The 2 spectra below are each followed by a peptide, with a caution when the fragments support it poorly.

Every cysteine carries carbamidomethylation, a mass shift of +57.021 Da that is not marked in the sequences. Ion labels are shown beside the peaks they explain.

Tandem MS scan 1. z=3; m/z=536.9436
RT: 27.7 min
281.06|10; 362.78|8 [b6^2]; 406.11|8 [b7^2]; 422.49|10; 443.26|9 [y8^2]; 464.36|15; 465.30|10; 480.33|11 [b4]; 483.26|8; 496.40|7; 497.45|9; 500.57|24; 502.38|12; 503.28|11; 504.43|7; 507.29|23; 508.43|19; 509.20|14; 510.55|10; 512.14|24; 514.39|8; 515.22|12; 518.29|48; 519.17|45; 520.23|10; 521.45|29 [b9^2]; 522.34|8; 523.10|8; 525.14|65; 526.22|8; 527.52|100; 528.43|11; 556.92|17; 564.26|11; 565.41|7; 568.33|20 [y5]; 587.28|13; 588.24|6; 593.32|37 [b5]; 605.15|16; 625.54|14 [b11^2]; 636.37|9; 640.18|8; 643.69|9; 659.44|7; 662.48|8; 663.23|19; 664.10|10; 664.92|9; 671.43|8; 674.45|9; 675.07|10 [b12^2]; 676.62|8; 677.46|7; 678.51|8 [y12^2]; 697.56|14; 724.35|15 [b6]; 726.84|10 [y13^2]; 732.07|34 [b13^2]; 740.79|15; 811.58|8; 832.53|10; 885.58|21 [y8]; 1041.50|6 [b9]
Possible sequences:
* RPPEIMSTEAHVNK [almost certain, 99%]

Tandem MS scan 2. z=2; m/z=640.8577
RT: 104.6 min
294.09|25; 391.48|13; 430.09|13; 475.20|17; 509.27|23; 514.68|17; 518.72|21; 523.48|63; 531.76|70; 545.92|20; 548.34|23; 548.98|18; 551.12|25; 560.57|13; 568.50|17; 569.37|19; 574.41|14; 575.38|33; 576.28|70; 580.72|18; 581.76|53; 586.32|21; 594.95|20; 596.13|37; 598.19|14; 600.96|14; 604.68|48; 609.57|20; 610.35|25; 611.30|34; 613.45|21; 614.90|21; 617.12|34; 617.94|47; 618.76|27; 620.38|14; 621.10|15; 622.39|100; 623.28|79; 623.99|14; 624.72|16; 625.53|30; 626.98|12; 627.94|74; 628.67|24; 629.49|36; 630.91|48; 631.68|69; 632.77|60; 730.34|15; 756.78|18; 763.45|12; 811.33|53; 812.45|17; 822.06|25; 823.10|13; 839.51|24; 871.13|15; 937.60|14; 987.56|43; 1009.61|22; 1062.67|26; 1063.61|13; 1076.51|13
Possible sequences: none found

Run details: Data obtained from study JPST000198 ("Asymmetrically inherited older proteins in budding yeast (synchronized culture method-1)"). The sample was taken from Saccharomyces cerevisiae. Peptides were generated by digestion with trypsin. Data acquired on LTQ Orbitrap. The fragment scans are low resolution (about ±0.5 m/z).